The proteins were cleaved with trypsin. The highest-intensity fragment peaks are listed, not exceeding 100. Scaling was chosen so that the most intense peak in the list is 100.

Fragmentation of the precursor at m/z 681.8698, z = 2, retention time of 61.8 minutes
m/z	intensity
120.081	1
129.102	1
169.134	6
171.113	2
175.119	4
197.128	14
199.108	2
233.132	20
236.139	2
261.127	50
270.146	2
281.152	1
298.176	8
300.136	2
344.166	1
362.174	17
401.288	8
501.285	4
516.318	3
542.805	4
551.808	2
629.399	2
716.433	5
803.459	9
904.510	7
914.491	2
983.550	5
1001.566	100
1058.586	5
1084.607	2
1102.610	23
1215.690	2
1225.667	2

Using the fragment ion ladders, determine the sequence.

Precursor (2+) at m/z 681.8698: neutral mass 1361.725 Da.

y series, read from the C-terminus, starting from water plus a proton (19.018):
y1 175.119: +156.101 = R
y3 401.288: +226.169 = perhaps L/I + L/I
y4 516.318: +115.030 = D
y5 629.399: +113.081 = L/I
y6 716.433: +87.034 = S
y7 803.459: +87.026 = S
y8 904.510: +101.051 = T
y9 1001.566: +97.056 = P
y10 1102.610: +101.044 = T
y11 1215.690: +113.080 = L/I
From the last y ion up to MH+: 147.04 = M(+15.99)

From the N-terminus, the b series, with one proton (1.007) as its origin:
b2 261.127: +260.120 = a gap that may be L/I + M(+15.99), or P + Y (this step gives no order)
b3 362.174: +101.047 = T

Result: M[+15.9949]LTPTSSLD{226.169}R, incomplete where a mass is shown. L is written for L/I.

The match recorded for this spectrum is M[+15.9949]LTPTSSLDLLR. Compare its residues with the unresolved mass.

- LL: calculated 226.168, observed 226.169
The whole peptide comes to 1361.722 Da, against 1361.725 measured.

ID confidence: firm
Peaks accounted for:
1001.566	y9
261.127	b2
1102.610	y10
233.132	a2
362.174	b3
197.128	b2-CH4SO
803.459	y7
401.288	y3
298.176	b3-CH4SO
904.510	y8
716.433	y6
983.550	y9-H2O
501.285	y9^2+
542.805	y10-H2O^2+
175.119	y1
516.318	y4
629.399	y5
551.808	y10^2+
1215.690	y11
199.108	int. TP
171.113	int. TP-CO
1084.607	y10-H2O
344.166	b3-H2O